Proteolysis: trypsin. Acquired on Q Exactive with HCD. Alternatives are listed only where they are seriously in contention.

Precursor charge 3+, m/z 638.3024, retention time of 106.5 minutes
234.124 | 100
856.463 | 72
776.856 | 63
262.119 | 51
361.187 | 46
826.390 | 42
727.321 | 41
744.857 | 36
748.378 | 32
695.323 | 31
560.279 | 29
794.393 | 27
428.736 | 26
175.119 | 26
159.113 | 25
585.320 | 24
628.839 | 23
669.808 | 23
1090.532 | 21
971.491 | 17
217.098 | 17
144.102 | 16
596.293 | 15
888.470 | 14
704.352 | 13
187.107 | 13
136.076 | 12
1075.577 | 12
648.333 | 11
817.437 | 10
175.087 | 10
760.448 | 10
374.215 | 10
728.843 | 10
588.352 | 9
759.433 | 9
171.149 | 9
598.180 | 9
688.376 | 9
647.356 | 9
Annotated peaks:
mz,ion
175.119,y1 +R
560.279,y5
688.376,y6 +K
856.463,y8 +PA
428.736,y8^2
971.491,y9 +D
596.293,y11^2 +GY
669.808,y12^2 +M(+15.99)
727.321,y13^2 +D
776.856,y14^2 +V
826.390,y15^2 +V
262.119,b2 +NF
361.187,b3 +V
695.323,y13-CH4SO^2
744.857,y14-CH4SO^2
794.393,y15-CH4SO^2
234.124,a2
136.076,imm. Y
Top candidate: NFVVDM(+15.99)GYDPAKGE(+14.02)GQR - low